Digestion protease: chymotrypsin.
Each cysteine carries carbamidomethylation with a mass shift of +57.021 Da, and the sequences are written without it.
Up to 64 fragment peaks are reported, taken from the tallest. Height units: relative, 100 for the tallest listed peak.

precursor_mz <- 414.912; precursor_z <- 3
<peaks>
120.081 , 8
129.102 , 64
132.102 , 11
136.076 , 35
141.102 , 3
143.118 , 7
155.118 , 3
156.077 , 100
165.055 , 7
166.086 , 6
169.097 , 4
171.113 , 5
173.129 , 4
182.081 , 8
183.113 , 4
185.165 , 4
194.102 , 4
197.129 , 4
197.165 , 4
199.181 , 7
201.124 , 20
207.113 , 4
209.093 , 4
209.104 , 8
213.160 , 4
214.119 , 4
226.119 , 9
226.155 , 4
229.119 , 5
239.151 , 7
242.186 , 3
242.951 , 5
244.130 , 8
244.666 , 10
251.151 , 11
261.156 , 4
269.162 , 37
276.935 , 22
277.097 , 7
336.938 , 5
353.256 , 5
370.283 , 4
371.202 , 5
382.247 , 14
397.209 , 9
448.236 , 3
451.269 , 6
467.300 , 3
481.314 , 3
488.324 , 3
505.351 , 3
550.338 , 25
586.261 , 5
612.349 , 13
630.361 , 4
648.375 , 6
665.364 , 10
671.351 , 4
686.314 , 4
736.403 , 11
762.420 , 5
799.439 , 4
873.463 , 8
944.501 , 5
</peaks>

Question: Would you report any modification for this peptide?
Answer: No.

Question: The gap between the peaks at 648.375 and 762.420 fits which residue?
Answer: Observed 114.045, residue mass 114.043, matched to asparagine (N).

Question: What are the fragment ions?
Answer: 156.08 (y1 +H); 269.16 (y2 +L); 382.25 (y3 +I); 481.31 (y4 +V); 129.10 (b2++ +KK); 370.28 (b3 +I); 648.38 (b5 +YD); 762.42 (b6 +N); 251.15 (y2-H2O); 353.26 (b3-NH3); 630.36 (b5-H2O); 185.17 (internal VI-CO); 213.16 (internal VI); 214.12 (internal NV); 242.19 (internal KI); 136.08 (Y immonium)

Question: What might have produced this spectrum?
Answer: KKIYDNVILH
Reliability: 0.99

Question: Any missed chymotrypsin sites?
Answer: 2, C-terminal to Y4 and L9.